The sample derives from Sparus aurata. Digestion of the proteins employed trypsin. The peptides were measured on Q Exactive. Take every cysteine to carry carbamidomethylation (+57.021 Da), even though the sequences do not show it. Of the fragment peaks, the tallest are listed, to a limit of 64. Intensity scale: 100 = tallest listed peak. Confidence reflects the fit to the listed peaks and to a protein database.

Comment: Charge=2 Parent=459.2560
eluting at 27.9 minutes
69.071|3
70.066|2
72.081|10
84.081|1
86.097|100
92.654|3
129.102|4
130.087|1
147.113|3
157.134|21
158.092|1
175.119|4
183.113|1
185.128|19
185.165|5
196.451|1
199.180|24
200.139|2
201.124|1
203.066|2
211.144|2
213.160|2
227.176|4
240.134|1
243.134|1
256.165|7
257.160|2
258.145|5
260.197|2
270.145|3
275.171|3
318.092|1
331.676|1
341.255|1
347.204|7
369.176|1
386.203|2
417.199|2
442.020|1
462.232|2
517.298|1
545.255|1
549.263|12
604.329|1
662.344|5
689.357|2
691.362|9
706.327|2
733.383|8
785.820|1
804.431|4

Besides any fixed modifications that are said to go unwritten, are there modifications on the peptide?
Modifications to report: none.

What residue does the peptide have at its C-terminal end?
Arginine [R].

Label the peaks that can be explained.
y1 175.12
y3 347.20
y4 462.23
y5 549.26
y6 662.34
y6++ 331.68
y7 733.38
b2 185.13
b3 256.17
y1-NH3 158.09
a2 157.13
int(IS-H2O) 183.11
int(IS) 201.12
int(SD) 203.07
immonium L/I 86.10

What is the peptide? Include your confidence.
LAAISDATR
How sure: very high, 99%